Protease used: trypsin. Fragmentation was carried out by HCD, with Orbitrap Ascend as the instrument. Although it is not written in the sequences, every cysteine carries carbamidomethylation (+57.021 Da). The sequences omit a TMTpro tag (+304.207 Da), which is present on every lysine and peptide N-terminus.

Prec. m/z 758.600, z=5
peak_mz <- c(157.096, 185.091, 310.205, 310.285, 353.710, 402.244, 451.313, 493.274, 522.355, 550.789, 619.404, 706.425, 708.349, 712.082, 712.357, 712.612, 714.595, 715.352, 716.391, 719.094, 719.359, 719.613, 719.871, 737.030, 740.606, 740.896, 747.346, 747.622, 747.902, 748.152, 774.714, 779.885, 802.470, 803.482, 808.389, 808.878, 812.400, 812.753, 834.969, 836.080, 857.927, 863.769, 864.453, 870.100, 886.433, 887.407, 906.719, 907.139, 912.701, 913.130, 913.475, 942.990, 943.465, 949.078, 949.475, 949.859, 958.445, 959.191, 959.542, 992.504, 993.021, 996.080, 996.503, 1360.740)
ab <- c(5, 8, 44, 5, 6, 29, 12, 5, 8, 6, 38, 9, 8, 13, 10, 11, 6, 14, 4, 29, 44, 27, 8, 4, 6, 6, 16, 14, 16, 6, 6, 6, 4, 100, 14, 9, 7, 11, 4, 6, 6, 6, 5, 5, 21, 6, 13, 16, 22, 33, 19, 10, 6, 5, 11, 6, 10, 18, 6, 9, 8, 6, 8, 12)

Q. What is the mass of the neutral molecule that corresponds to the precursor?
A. The neutral mass is 3787.964 Da, from (m/z − 1.00728) × 5.

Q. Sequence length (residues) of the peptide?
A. The peptide is 30 residues long.

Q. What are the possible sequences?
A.
* RPTPNDDTLDEGVGLVHSNIATEHIPSPAK - 99%

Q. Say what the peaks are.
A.
310.205	y3++
402.244	y5++
451.313	y1
493.274	b6++
522.355	y2
550.789	b7++
619.404	y3
706.425	y4
715.352	b10++
774.714	b19+++
779.885	b11++
803.482	y5
808.389	b12++
812.400	b20+++
834.969	y13++
836.080	b21+++
857.927	b13++
886.433	b14++
942.990	b15++
992.504	b16++

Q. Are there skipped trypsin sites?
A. Zero missed sites.

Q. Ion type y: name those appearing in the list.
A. y1, y2, y3, y4, y5 and y13.